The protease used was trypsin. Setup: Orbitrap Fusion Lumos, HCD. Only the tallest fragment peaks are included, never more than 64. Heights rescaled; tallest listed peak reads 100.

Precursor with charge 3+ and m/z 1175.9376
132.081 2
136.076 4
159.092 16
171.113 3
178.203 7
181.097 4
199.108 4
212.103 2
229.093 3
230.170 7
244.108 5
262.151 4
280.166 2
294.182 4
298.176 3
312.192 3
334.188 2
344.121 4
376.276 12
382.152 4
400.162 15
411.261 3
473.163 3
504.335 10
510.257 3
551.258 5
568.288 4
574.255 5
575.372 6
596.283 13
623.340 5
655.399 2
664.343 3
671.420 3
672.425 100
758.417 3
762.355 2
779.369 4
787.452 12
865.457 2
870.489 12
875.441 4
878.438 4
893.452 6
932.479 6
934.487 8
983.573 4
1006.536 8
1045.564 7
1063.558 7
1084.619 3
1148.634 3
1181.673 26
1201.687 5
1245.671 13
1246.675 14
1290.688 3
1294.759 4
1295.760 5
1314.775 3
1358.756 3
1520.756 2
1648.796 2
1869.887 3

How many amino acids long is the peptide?
The peptide has 29 residues.

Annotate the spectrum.
ion	m/z
Imm-Y	136.076
Imm-W	159.092
internal-IG	171.113
internal-PT-H2O	181.097
internal-PT	199.108
internal-NN	229.093
tag ion	230.170
internal-GW	244.108
internal-PSI-H2O	280.166
internal-PVP	294.182
internal-PSI	298.176
internal-LPT	312.192
internal-HPV	334.188
internal-NND	344.121
y1	376.276
b3-H2O	382.152
b3	400.162
internal-PSII	411.261
internal-NNDE	473.163
y2	504.335
a5	568.288
internal-PTIM[Oxidation]D	574.255
y3	575.372
b5	596.283
y9++	623.340
y4-NH3	655.399
y4	672.425
b7-H2O	762.355
y5	787.452
a8	865.457
y6-CH4SO	870.489
b8-H2O	875.441
b8	893.452
y6	934.487
y7-CH4SO	983.573
b9	1006.536
b10	1063.558
y8-CH4SO	1084.619
y9-CH4SO	1181.673
y9	1245.671
y9 13C	1246.675
b12	1290.688
y10-CH4SO	1294.759
y10-CH4SO 13C	1295.760
y10	1358.756
b15	1648.796

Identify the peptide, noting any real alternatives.
1. DFHPVPSIIGINNDEYGWILPTIM[Oxidation]DPAQK[TMT6plex] (prob. 99%)